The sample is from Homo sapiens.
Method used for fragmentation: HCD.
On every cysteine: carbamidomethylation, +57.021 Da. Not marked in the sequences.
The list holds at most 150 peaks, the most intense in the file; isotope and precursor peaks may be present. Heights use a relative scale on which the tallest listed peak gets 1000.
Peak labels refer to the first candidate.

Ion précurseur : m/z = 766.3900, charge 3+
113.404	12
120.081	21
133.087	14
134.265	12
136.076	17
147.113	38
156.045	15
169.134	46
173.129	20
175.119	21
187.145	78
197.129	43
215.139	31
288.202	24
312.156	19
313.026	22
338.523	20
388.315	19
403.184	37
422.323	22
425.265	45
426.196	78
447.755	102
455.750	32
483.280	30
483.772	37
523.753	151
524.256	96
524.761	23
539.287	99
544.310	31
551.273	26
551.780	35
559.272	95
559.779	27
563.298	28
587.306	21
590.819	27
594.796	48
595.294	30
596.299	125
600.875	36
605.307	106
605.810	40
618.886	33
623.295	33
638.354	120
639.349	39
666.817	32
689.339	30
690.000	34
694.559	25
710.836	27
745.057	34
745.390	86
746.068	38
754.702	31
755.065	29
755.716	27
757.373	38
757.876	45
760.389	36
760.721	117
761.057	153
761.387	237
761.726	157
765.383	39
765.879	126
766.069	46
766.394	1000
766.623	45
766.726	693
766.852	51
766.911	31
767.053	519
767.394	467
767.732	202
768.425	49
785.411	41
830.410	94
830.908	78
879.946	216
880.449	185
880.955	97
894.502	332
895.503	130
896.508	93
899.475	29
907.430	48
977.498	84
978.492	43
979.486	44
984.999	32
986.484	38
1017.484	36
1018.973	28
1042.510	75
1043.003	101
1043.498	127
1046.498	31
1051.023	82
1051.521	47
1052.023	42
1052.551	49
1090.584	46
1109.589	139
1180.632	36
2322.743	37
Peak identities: imm. F = 120.081 | a2+ = 169.134 | y1+ = 175.119 | b2+ = 197.129 | y2+ = 288.202 | b3+ = 312.156 | y3+ = 425.265 | b4+ = 426.196 | y7++ = 447.755 | y8++ = 483.280 | b5+ = 539.287 | y11++ = 590.819 | b6+ = 638.354 | parent-CH4SO+++ = 745.057 | parent-CH4SO+++ M+1 = 745.390 | parent-H2O+++ = 760.389 | parent-NH3+++ = 760.721 | parent-NH3+++ M+1 = 761.057 | parent-NH3+++ M+2 = 761.387 | parent-NH3+++ M+3 = 761.726 | parent+++ = 766.394 | parent+++ M+1 = 766.726 | b7+ = 785.411 | y15++ = 830.410 | y15++ M+1 = 830.908 | y16++ = 879.946 | y16++ M+1 = 880.449 | y16++ M+2 = 880.955 | y7+ = 894.502 | y7+ M+1 = 895.503 | y7+ M+2 = 896.508 | b8+ = 899.475 | y18-NH3++ = 984.999 | y19-NH3++ = 1042.510 | y19-NH3++ M+1 = 1043.003 | y19-NH3++ M+2 = 1043.498 | b9+ = 1046.498 | y19++ = 1051.023 | y19++ M+1 = 1051.521 | y19++ M+2 = 1052.023 | y10+ = 1109.589 | y11+ = 1180.632
Interpretation: PVDNIVFNM[Oxidation]AAGSAPMQLHLR (99%)
Chemical formula: C100H161N29O29S2; Calculated monoisotopic mass: 2296.1456 Da; Explained intensity: 58%; Cleavages seen: 15 of 20; From protein: Apolipoprotein M (APOM, O95445); Protein's organism: Homo sapiens; Precursor neutral mass: 2296.148 Da; Order not shown by the fragments: P1-V2, G12-S13, P15-L18